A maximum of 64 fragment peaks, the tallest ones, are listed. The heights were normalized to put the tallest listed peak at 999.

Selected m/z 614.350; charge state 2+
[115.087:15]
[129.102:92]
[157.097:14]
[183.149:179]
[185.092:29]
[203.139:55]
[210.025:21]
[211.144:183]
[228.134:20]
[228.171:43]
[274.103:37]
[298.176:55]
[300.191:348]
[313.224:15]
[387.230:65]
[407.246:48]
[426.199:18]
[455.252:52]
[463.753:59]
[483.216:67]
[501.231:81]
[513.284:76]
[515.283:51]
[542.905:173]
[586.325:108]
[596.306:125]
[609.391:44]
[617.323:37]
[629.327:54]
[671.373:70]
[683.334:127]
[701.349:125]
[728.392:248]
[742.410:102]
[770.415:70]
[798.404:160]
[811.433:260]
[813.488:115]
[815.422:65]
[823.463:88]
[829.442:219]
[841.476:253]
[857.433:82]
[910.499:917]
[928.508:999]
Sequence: VKSGELGGLSPLA
Confidence: 99%
Next best: nothing close
PTMs: none
Chemical formula: C54H94N14O18
Cleavages seen: 6 of 12
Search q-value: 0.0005
Protein match: Mitochondrial NADH:ubiquinone oxidoreductase 16 kDa subunit (CHLRE_08g378050v5, Q6QAY0)
Location: 118-130
Fragment matches:
  928.508 b10
  910.499 b10-H2O
  300.191 y3
  841.476 b9
  728.392 b8
  211.144 b2-NH3
  823.463 b9-H2O
  513.284 b11 2+
  671.373 b7
  298.176 b3-NH3
  203.139 y2
  228.171 b2
  274.103 int SGE
  185.092 int SP
  228.134 int LGG
  157.097 int SP-CO

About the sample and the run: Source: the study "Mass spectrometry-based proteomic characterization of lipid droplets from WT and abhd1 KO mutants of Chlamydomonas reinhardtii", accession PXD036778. The sample derives from Chlamydomonas reinhardtii. The sample: material: isolated lipid droplets; treatment: nitrogen starvation; genotype: wild type. Enzymatic digestion was performed using trypsin. Which instrument? Q Exactive HF.